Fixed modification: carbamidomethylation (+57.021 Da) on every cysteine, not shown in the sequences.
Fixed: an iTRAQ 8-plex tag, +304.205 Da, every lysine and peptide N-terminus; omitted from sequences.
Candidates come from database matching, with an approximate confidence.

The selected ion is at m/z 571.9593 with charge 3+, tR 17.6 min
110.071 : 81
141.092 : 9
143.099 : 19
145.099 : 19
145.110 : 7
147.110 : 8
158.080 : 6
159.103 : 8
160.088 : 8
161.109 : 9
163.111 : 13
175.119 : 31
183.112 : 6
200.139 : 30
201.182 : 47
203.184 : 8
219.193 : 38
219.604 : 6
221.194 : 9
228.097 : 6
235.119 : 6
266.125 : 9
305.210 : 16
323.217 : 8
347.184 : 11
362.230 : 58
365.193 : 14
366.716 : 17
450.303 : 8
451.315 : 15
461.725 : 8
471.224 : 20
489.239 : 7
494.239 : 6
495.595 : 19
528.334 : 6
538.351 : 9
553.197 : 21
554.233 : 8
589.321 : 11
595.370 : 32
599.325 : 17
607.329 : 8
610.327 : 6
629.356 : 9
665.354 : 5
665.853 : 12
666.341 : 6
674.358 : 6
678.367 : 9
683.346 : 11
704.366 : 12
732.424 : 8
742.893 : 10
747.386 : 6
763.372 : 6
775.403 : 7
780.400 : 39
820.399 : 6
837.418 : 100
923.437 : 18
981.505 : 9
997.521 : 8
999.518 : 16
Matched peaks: {"y(1)": 175.119, "whole tag": 305.210, "b(1)": 362.230, "b(4)-H2O": 589.321, "b(4)": 607.329, "b(5)": 678.367, "y(6)": 704.366, "b(6)-H2O": 747.386, "y(7)": 775.403}
Match: GTGSASSSANTSLNR
Conf.: 90%
Next best: none found
Modifications: only the fixed ones
Molecular formula: C60[13C]7H116N23[15N]O28
Calculated mass: 1712.8596 Da
Precursor mass error: -2.1 ppm
Intensity explained: 16%
Bond coverage: 6 of 14
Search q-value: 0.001
Source protein: I/LWEQ domain-containing protein (C7M84_017129, A0A423SL96)
Position in protein: 543-557
Protein's organism: Penaeus vannamei
Precursor neutral mass: 1712.856 Da
Order not fixed by the main ion series: T2-S4, N10-N14

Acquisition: Sample: Penaeus vannamei. Recorded for this sample: material: hepatopancreas; treatment: white spot syndrome virus infection; time: 12 h post infection. Protease used: trypsin. The measurements were made on Q Exactive HF.